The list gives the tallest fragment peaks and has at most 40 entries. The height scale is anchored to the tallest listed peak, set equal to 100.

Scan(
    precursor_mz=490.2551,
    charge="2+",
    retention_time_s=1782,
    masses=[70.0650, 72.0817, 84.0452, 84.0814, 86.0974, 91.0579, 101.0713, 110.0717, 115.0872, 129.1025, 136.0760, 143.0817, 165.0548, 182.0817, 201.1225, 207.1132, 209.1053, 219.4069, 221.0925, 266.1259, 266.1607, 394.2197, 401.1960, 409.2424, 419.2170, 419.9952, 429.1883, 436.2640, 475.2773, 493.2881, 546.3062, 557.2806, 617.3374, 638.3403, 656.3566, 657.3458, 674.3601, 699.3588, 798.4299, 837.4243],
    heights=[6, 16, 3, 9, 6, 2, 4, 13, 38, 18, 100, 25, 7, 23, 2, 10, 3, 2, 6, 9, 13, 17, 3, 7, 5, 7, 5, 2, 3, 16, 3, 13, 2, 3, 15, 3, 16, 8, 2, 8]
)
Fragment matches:
| m/z | ion |
|---|---|
| 72.0817 | imm. V |
| 84.0814 | imm. K-NH3 |
| 110.0717 | imm. H |
| 115.0872 | a2 |
| 136.0760 | imm. Y |
| 143.0817 | b2 |
| 182.0817 | y1 |
| 209.1053 | internal-AH |
| 221.0925 | internal-YG |
| 266.1259 | internal-GAH |
| 266.1607 | internal-HK |
| 394.2197 | internal-GAHK |
| 409.2424 | y3 |
| 419.2170 | y7 2+ |
| 429.1883 | internal-YGAH |
| 436.2640 | internal-AHKV |
| 546.3062 | y4 |
| 617.3374 | y5 |
| 657.3458 | y6-NH3 |
| 674.3601 | y6 |
| 699.3588 | b7 |
| 798.4299 | b8 |
| 837.4243 | y7 |
Best match: AAYGAHKVY (prob. 0.99)
Modifications: none | Monoisotopic mass: 978.4923 Da | Precursor mass error: +3.4 ppm | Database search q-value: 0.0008 | Observed mass: 978.496 Da

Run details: Organism(s): Homo sapiens. Sample details: extract: MHC class I immunoprecipitated peptides. The peptides under study were measured in the absence of a protease digestion step. Which instrument? orbitrap.